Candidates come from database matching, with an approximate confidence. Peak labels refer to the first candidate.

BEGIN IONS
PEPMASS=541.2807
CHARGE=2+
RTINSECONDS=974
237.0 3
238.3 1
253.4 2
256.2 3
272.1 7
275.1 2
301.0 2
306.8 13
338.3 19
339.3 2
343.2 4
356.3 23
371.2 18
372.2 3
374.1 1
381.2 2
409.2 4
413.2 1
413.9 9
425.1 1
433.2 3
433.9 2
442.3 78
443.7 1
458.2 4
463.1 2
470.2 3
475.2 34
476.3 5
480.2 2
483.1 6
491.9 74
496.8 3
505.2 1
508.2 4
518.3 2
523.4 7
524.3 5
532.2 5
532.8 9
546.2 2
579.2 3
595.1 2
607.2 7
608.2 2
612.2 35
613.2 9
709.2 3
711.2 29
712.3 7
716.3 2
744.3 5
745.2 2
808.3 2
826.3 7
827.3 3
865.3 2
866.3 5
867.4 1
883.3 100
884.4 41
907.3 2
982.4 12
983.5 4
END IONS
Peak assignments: b3 at 256.2; y4++ at 306.8; y2 at 338.3; a4 at 343.2; y5++ at 356.3; b4 at 371.2; b4 isotope at 372.2; y6++ at 413.9; y7++ at 442.3; y3-NH3 at 458.2; b5 at 470.2; y3 at 475.2; y3 isotope at 476.3; y8++ at 491.9; a6 at 579.2; b6 at 607.2; b6 isotope at 608.2; y4 at 612.2; y4 isotope at 613.2; y5 at 711.2; y5 isotope at 712.3; a7 at 716.3; b7 at 744.3; b7 isotope at 745.2; y6 at 826.3; y6 isotope at 827.3; y7-NH3 at 866.3; y7-NH3 isotope at 867.4; y7 at 883.3; y7 isotope at 884.4; y8 at 982.4; y8 isotope at 983.5
Candidate: VVGDVHHYR
Confidence: confident
Modified residues: none | Molecular formula: C48H72N16O13 | Calculated mass: 1080.5465 Da | Backbone bonds with an ion: 7 of 8 | Protein: 3'-5' exoribonuclease YhaM (yhaM, O07521) | Location: 69-77 | Species: Bacillus subtilis

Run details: Derived from Bacillus subtilis subsp. subtilis NCIB 3610 = ATCC 6051 = DSM 10. Enzymatic digestion was performed using trypsin. Which fragmentation method? HCD. Expect fragment mass errors of up to 0.5 m/z.